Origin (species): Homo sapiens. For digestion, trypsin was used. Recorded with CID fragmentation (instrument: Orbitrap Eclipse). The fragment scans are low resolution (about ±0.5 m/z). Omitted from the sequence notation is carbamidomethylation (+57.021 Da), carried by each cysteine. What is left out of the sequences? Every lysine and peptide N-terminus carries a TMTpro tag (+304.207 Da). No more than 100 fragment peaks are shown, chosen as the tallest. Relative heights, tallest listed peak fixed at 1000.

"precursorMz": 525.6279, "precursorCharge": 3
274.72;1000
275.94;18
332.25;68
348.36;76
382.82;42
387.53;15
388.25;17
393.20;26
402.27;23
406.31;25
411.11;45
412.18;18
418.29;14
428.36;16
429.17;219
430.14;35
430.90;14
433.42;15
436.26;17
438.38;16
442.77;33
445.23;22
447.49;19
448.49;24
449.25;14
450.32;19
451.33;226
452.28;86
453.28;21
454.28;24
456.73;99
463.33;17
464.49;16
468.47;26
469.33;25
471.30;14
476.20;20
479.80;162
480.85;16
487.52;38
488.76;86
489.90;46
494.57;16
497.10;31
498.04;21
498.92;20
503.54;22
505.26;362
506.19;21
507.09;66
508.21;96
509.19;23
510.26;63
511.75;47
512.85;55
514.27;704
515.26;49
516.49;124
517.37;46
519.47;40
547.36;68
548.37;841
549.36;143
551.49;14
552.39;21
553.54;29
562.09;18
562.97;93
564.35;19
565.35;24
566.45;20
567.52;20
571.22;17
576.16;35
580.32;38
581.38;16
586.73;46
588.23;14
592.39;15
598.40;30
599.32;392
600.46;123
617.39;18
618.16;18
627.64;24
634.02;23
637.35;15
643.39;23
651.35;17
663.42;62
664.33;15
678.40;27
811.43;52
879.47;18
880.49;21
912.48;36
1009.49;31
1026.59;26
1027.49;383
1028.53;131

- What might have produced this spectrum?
  FFPDTDPK 0.99

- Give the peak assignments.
  y2++ = 274.72 | y4++ = 382.82 | y1 = 451.33 | b5++ = 456.73 | y6-H2O++ = 479.80 | y6++ = 488.76 | b6-H2O++ = 505.26 | b6++ = 514.27 | y2 = 548.37 | y2 isotope = 549.36 | b7++ = 562.97 | b2 = 599.32 | b2 isotope = 600.46 | y3 = 663.42 | y3 isotope = 664.33 | b3-H2O = 678.40 | b4 = 811.43 | b5 = 912.48 | b6-H2O = 1009.49 | b6 = 1027.49 | b6 isotope = 1028.53

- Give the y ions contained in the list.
  y1, y2, y3, y4 and y6.

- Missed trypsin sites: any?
  Zero.

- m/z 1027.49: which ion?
  m/z 1027.49 is labelled b6, which refers to the first 6 residues (FFPDTD), charge 1+.